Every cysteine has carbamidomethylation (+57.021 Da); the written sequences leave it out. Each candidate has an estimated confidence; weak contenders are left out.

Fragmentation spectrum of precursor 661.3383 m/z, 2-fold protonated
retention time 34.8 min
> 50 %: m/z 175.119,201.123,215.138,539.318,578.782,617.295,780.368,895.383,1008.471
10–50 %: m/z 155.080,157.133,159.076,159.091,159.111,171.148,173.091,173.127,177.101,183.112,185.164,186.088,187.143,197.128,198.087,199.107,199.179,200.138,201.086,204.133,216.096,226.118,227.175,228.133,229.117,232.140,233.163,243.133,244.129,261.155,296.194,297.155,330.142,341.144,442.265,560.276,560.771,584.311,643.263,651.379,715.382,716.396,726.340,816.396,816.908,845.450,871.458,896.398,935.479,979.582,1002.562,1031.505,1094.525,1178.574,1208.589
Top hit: ISLLDYGGVGDGR 50%; ISILDYGGVGDGR 50%
The I/L forms fit the peaks equally well.
Neutral mass: 1320.662 Da
Peak labels under the best match:
- a2, 173.13
- y1, 175.12
- b2-H2O, 183.11
- b2, 201.12
- y2, 232.14
- b3-H2O, 296.19
- y3-NH3, 330.14
- y6, 560.28
- y7, 617.30
- y8, 780.37
- y9, 895.38
- y10, 1008.47
- y12, 1208.59

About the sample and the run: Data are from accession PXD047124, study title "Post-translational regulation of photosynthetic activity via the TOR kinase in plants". The sample comes from Nicotiana benthamiana. Sample conditions: material: leaf; treatment: AZD-8055 (TOR inhibitor); dose: 10 µM. Peptides were generated by digestion with trypsin. MS/MS on Q Exactive, fragmentation by HCD.